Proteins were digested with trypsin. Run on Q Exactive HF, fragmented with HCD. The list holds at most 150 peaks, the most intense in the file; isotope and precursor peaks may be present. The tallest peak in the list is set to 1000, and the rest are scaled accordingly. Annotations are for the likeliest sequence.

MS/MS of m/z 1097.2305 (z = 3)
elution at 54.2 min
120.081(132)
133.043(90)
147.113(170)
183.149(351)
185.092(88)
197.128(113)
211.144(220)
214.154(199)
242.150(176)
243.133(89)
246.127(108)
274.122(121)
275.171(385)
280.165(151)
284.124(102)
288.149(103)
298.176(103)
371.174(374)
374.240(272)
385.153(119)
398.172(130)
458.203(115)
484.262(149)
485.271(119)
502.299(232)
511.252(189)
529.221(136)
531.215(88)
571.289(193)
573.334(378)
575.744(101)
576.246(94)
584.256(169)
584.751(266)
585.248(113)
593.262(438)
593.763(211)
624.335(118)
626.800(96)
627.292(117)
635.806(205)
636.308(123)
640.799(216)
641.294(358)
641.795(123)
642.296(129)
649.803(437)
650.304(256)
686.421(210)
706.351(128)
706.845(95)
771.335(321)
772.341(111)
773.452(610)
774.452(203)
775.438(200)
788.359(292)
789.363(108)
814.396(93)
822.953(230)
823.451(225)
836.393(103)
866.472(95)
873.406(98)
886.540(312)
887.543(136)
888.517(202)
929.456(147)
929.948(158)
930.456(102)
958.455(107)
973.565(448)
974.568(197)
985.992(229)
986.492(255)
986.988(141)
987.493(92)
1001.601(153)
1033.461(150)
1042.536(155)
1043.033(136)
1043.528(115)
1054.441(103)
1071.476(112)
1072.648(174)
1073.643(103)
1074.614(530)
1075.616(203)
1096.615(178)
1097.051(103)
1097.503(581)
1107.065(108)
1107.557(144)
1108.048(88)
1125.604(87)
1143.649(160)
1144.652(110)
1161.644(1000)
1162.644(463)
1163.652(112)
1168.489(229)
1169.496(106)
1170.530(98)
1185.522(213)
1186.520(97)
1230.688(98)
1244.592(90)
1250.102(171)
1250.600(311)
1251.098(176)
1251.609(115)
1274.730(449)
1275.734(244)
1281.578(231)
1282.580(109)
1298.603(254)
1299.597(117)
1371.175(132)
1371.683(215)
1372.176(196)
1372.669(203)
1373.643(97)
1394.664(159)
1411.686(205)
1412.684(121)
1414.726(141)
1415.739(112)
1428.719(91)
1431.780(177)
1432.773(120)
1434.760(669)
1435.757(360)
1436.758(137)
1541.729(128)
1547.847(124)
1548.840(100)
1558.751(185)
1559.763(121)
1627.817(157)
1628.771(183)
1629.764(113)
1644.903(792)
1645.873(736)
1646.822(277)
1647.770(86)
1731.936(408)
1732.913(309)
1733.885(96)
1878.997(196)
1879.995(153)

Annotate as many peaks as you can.
y1 +K = 147.113, y3 +GA = 275.171, y4 +V = 374.240, y5 +Q = 502.299, y6 +A = 573.334, y7 +L = 686.421, y8 +S = 773.452, y9 +L = 886.540, y10 +S = 973.565, y11 +T = 1074.614, y12 +S = 1161.644, y13 +L = 1274.730, y14 +C[Carbamidomethyl] = 1434.760, y15 +I = 1547.847, y16 +P = 1644.903, y16++ = 822.953, y17 +S = 1731.936, y17++ = 866.472, y18 +F = 1878.997, b2 +QL = 242.150, b6 = 788.359, b9 +PAD = 1071.476, b10 +N = 1185.522, b10++ = 593.262, b11 +I = 1298.603, b11++ = 649.803, b12 +L = 1411.686, b12++ = 706.351, b13 +F = 1558.751, b3-NH3 = 385.153, b6-NH3 = 771.335, b9-NH3 = 1054.441, b10-NH3 = 1168.489, b10-H2O++ = 584.256, b10-NH3++ = 584.751, b11-NH3 = 1281.578, b11-H2O++ = 640.799, b11-NH3++ = 641.294, b12-NH3 = 1394.664, b13-NH3 = 1541.729, b14-NH3 = 1628.771, b14-H2O++ = 814.396, b22-NH3++ = 1250.600, a2 = 214.154, int. PI-CO = 183.149, int. SP = 185.092, int. PI = 211.144, int. LC[Carbamidomethyl]-CO = 246.127, int. LC[Carbamidomethyl] = 274.122, int. SPI-H2O = 280.165, int. PAD = 284.124, int. SPI = 298.176, int. PIC[Carbamidomethyl] = 371.174, int. SPIC[Carbamidomethyl] = 458.203, int. PIC[Carbamidomethyl]L = 484.262, int. PADNI = 511.252, int. PIC[Carbamidomethyl]LS = 571.289, int. PADNIL = 624.335, imm. F = 120.081, imm. C(cam) = 133.043, b10-NH3++ isotope = 585.248, b10++ isotope = 593.763, b11-NH3++ isotope = 641.795, b11-NH3++ 2nd isotope = 642.296, b11++ isotope = 650.304, b6-NH3 isotope = 772.341, y8 isotope = 774.452, b6 isotope = 789.363, y16++ isotope = 823.451, y9 isotope = 887.543, y10 isotope = 974.568, y11 isotope = 1075.616, y12 isotope = 1162.644, y12 2nd isotope = 1163.652, b10-NH3 isotope = 1169.496, b10 isotope = 1186.520, b22-NH3++ isotope = 1251.098, b22-NH3++ 2nd isotope = 1251.609, y13 isotope = 1275.734, b11-NH3 isotope = 1282.580, b11 isotope = 1299.597, b12 isotope = 1412.684, y14 isotope = 1435.757, y14 2nd isotope = 1436.758, y15 isotope = 1548.840, b13 isotope = 1559.763, b14-NH3 isotope = 1629.764, y18 isotope = 1879.995

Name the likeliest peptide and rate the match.
QLC[Carbamidomethyl]EKEPADNILFSPIC[Carbamidomethyl]LSTSLSLAQVGAK
Estimated probability: 99%
Not ruled out: none

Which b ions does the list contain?
b2, b6, b9, b10, b11, b12 and b13.